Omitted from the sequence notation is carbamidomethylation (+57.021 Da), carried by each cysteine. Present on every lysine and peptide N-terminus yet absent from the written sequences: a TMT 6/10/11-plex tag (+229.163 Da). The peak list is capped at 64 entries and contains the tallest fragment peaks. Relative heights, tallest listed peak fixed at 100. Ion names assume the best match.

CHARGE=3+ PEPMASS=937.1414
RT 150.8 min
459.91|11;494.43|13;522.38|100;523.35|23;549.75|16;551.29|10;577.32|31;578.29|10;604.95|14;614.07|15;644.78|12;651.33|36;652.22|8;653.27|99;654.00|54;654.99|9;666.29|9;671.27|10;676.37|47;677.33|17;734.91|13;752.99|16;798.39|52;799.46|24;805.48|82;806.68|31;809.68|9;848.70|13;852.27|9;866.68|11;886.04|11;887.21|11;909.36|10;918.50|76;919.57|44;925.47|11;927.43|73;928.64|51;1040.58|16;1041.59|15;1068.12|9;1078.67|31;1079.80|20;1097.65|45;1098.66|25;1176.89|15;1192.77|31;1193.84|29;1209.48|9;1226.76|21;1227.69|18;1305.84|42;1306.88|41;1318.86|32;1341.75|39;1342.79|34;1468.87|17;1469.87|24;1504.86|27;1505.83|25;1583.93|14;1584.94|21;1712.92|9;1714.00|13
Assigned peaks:
* 522.38 = y4
* 523.35 = y4 isotope
* 577.32 = b3
* 578.29 = b3 isotope
* 604.95 = y10-H2O++
* 614.07 = y10++
* 651.33 = y5
* 652.22 = y5 isotope
* 671.27 = y11++
* 676.37 = b4
* 677.33 = b4 isotope
* 734.91 = b10++
* 752.99 = y12++
* 798.39 = y6
* 799.46 = y6 isotope
* 805.48 = b5
* 806.68 = b5 isotope
* 809.68 = y13++
* 866.68 = y14++
* 918.50 = b6
* 919.57 = b6 isotope
* 927.43 = y7
* 1040.58 = y8
* 1078.67 = b7
* 1079.80 = b7 isotope
* 1097.65 = y9
* 1098.66 = y9 isotope
* 1192.77 = b8
* 1193.84 = b8 isotope
* 1226.76 = y10
* 1227.69 = y10 isotope
* 1305.84 = b9
* 1306.88 = b9 isotope
* 1341.75 = y11
* 1342.79 = y11 isotope
* 1468.87 = b10
* 1504.86 = y12
* 1505.83 = y12 isotope
* 1583.93 = b11
* 1712.92 = b12
Proposed peptide: YALVEICNLYDEGIEFEPIHR, 99%
Mods: only the fixed ones | Molecular formula: C125[13C]4H194N29[15N]O38S | Calculated monoisotopic mass: 2808.3996 Da | Mass error: +1.0 ppm | Intensity explained: 72% | Bond coverage: 15 of 20 | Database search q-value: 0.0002 | Species: Paratrimastix pyriformis | Observed mass: 2808.402 Da

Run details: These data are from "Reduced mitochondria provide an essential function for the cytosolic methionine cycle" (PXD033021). The sample comes from Paratrimastix pyriformis. Experimental condition: material: cells; tmt channels: differential centrifugation subcellular fractions (LOPIT). The digestion used trypsin. These are CID spectra acquired on Orbitrap Fusion. Expect fragment mass errors of up to 0.5 m/z.